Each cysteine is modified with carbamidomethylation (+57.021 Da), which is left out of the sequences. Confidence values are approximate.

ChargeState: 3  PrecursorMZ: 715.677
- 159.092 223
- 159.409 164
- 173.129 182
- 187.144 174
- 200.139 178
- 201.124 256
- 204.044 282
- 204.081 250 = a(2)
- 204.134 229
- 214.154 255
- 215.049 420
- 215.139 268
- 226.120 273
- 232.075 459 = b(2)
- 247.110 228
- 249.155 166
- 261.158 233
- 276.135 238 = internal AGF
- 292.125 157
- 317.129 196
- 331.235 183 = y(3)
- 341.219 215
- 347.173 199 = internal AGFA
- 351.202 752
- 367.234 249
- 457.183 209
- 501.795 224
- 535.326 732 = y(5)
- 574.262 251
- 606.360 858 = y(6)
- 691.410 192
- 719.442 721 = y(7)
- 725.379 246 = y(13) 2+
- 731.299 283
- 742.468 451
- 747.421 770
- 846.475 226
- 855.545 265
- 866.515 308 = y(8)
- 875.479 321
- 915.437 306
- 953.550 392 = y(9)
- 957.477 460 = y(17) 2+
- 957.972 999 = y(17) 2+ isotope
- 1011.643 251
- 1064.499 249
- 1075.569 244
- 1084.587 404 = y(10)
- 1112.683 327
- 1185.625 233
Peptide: ACSETFHEVMSFLAGFAIK
Assignment confidence: secure
Chemical formula: C97H145N23O28S2; Calculated mass: 2144.0071 Da; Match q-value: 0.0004; Neutral mass: 2144.009 Da; Order not shown by the fragments: A1-C2, S3-F6, H7-V9, G15-F16, A17-K19

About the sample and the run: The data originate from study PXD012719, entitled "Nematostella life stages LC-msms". organism=Nematostella vectensis. The digesting enzyme was trypsin. Recorded on Q Exactive. Fragment m/z values are singly charged equivalents where a charge could be assigned, and as recorded otherwise.